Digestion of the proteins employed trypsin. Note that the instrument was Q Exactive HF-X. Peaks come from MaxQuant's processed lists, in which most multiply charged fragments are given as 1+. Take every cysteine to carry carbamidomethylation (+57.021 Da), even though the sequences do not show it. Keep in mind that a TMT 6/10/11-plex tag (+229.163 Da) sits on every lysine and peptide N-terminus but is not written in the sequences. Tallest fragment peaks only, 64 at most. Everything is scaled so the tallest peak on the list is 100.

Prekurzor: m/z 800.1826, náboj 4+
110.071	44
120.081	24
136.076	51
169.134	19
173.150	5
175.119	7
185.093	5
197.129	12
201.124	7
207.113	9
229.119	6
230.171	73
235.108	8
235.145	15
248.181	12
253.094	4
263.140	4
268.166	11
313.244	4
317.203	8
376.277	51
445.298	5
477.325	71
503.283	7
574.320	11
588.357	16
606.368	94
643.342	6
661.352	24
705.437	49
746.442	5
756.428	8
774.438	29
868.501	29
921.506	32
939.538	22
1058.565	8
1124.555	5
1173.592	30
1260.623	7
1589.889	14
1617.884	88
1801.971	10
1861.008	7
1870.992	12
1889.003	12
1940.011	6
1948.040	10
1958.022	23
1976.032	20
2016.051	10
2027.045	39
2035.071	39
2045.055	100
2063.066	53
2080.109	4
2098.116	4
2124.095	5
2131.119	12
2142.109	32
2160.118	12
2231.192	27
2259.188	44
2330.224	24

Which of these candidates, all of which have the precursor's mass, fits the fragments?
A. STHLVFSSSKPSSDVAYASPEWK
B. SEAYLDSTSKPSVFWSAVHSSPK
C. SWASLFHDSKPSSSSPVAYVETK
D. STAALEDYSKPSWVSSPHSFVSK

It's C: SWASLFHDSKPSSSSPVAYVETK. Matches (b and y ions) = 2 for A, 2 for B, 23 for C and 2 for D.

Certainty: 0.99
Ions assigned: imm H = 110.071; imm F = 120.081; imm Y = 136.076; int(PV-28) = 169.134; int(PS) = 185.093; int(PV) = 197.129; int(SL) = 201.124; int(AY-28) = 207.113; int(VE) = 229.119; whole tag = 230.171; int(AY) = 235.108; int(YV-28) = 235.145; int(HD) = 253.094; int(YV) = 263.140; int(PVA) = 268.166; b1 = 317.203; y1 = 376.277; int(SK) = 445.298; y2 = 477.325; b2 = 503.283; b3 = 574.320; y3-18 = 588.357; y3 = 606.368; b4-18 = 643.342; b4 = 661.352; y4 = 705.437; a5 = 746.442; b5-18 = 756.428; b5 = 774.438; y5 = 868.501; b6 = 921.506; y6 = 939.538; b7 = 1058.565; b8 = 1173.592; b9 = 1260.623; a10 = 1589.889; b10 = 1617.884; b12 = 1801.971; a13 = 1861.008; b13-18 = 1870.992; b13 = 1889.003; a14 = 1948.040; b14-18 = 1958.022; b14 = 1976.032; a15 = 2035.071; b15-18 = 2045.055; b15 = 2063.066; b16-18 = 2142.109; b16 = 2160.118; a17 = 2231.192; b17 = 2259.188; b18 = 2330.224